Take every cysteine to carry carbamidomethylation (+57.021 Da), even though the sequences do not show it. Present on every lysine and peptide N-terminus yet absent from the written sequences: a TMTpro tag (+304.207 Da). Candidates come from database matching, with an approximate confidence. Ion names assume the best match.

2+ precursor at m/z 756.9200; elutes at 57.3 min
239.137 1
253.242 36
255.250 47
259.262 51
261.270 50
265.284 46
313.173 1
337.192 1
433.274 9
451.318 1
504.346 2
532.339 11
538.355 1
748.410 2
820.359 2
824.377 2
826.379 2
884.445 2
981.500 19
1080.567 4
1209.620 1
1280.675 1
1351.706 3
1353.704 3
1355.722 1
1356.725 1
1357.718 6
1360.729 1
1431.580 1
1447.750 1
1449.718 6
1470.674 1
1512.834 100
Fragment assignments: 451.318 -> y1 | 538.355 -> y2 | 884.445 -> y5 | 981.500 -> y6 | 1080.567 -> y7 | 433.274 -> b1 | 532.339 -> b2 | 504.346 -> a2 | 748.410 -> precursor-NH3(2+) | 1512.834 -> precursor
Matches: {"QVPEGCSK": "90%"}
Modifications: only the fixed ones | Theoretical neutral mass: 1511.8263 Da | Matched intensity: 36% | Bonds covered: 5 of 7 | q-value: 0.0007 | From protein: NADH dehydrogenase [ubiquinone] flavoprotein 3, mitochondrial (Ndufv3, G3HLE5) | Residues: 353-360 | Species: Cricetulus griseus | Precursor neutral mass: 1511.825 Da | Residues the ladder does not order: E4-C6

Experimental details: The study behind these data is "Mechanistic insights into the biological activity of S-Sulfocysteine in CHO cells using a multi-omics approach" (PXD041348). Sample source (organism): Cricetulus griseus. Cell pellets lysed in RIPA, reduced/alkylated, on-bead trypsin digestion (KingFisher), TMTpro 16plex labeling, mixed, high-pH reversed-phase fractionation; nanoLC on Aurora C18 column with timsTOF Pro in DDA-PASEF positive mode. Experimental condition: run type: fraction series; strain: CHO-K1 GS; material: cells; extract: tryptic peptides, high pH reversed-phase fraction; fraction: fraction 2. enzyme=trypsin. The spectra were recorded on timsTOF Pro.